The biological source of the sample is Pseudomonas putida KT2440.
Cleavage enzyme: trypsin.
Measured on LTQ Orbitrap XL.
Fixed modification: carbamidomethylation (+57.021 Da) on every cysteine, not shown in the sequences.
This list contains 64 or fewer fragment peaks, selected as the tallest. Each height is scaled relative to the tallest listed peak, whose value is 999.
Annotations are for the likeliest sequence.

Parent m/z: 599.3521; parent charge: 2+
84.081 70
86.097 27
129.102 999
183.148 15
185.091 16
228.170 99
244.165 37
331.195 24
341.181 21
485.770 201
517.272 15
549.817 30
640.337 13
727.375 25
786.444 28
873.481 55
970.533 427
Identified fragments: 244.165 is y2 +PK, 331.195 is y3 +S, 517.272 is y4 +W, 786.444 is y7 +GVL, 873.481 is y8 +S, 970.533 is y9 +P, 485.770 is y9 2+, 549.817 is y10 2+ +K, 228.170 is b2 +VK, 129.102 is y1-H2O, 185.091 is internal PS, 341.181 is internal PSGV, 84.081 is Imm-K-NH3, 86.097 is Imm-L/I
Sequence: VKPSGVLWSPK
Confidence: very strong
PTMs: none
Precursor error: -1.7 ppm
Intensity explained: 98%
Cleavages seen: 7 of 10
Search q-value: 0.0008
Protein match: Uncharacterized protein (PP_5516, A0A140FW71)
Protein positions: 48-58
Species: Pseudomonas putida
Neutral mass: 1196.690 Da